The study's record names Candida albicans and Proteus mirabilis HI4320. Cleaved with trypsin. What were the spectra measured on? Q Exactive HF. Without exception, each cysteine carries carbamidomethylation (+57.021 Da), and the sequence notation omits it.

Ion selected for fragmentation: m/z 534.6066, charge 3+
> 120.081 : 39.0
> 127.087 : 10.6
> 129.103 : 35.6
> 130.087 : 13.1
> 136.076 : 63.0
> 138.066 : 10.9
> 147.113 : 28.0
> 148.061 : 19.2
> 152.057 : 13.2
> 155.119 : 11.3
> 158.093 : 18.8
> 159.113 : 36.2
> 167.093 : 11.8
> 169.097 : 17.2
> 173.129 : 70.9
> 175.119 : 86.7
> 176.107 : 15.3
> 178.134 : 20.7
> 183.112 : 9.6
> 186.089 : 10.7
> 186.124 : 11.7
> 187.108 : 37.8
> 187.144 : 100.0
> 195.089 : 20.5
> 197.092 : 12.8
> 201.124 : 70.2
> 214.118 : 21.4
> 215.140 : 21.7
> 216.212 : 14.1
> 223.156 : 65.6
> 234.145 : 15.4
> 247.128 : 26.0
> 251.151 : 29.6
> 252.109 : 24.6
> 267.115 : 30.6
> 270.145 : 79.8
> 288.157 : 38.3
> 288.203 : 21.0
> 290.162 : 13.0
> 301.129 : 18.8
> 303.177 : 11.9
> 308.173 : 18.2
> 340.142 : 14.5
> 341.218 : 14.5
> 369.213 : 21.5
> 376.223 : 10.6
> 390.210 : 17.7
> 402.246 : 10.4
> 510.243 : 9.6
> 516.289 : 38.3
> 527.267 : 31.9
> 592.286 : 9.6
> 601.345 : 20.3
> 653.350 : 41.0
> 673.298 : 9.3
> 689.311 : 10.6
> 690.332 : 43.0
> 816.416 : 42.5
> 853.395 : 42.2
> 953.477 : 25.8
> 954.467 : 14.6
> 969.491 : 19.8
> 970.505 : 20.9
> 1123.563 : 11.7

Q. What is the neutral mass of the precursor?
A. It is 1600.798 Da, since (m/z − 1.00728) × 3 gives that value.

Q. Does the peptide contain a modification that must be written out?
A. No modifications to list.

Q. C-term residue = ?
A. Arginine, symbol R.

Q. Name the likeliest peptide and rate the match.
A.
  VNAGHGLHYHNVQR (99%)

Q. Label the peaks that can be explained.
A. 136.08 = Y immonium | 158.09 = y1-17 | 175.12 = y1 | 186.12 = a2 | 197.09 = b2-17 | 214.12 = b2 | 252.11 = internal GHG | 303.18 = y2 | 308.17 = internal HGL | 402.25 = y3 | 516.29 = y4 | 653.35 = y5 | 816.42 = y6 | 953.48 = y7 | 1123.56 = y9
Likely interfering peptide: TLYYHNTR, charge 2, m/z 534.27; its peaks: 215.14 = b2 | 390.21 = y3 | 527.27 = y4 | 690.33 = y5 | 853.40 = y6